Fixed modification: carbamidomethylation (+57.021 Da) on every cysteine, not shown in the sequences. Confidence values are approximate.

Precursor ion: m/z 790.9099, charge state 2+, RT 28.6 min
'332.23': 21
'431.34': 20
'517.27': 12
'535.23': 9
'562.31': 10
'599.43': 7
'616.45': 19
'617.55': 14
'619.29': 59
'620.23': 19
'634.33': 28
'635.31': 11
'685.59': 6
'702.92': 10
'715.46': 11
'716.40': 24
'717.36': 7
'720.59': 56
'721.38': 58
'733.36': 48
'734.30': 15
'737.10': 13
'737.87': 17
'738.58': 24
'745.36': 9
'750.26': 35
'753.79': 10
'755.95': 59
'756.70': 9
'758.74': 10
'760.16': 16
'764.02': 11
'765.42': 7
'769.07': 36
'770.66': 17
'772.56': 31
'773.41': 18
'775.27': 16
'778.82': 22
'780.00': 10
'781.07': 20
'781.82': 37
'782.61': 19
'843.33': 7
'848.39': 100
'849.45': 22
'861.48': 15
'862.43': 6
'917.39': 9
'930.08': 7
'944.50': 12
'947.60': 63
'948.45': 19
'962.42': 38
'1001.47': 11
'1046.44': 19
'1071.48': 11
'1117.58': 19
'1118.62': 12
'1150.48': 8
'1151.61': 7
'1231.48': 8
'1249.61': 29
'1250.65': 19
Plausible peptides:
1) SYNVAVVGATGMVGQK - 99%
Monoisotopic mass: 1579.8028 Da
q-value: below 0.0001
Protein's organism: Eubacterium limosum
Precursor neutral mass: 1579.805 Da
Order not shown by the fragments: S1-V4, G8-A9, G14-K16
Peak identities: y3 (332.23); y4 (431.34); b5-H2O (517.27); b5 (535.23); y5 (562.31); y6 (619.29); y6 13C (620.23); b6 (634.33); b6 13C (635.31); b7-NH3 (716.40); b7-NH3 13C (717.36); b7 (733.36); b7 13C (734.30); parent-H2O^2 (781.82); b9-H2O (843.33); y9 (848.39); y9 13C (849.45); b9 (861.48); b9 13C (862.43); b10-H2O (944.50); y10 (947.60); y10 13C (948.45); b10 (962.42); b11-H2O (1001.47); y11 (1046.44); y12 (1117.58); y12 13C (1118.62); b12 (1150.48); b12 13C (1151.61); b13-H2O (1231.48); b13 (1249.61); b13 13C (1250.65)

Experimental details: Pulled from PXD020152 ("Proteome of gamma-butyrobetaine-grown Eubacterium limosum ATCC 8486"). Organism of origin: Eubacterium limosum. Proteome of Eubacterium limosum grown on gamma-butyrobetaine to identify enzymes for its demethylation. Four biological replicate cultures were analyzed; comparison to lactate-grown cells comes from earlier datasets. Recorded for this sample: strain: ATCC 8486; genome: CP019962.1; material: cells; treatment: gamma-butyrobetaine as growth substrate; dose: 50 mM; medium: defined anaerobic low salt medium. The protease here was trypsin. Measurements were performed with Orbitrap Fusion as the instrument. MS2 resolution: low (0.5 m/z tolerance).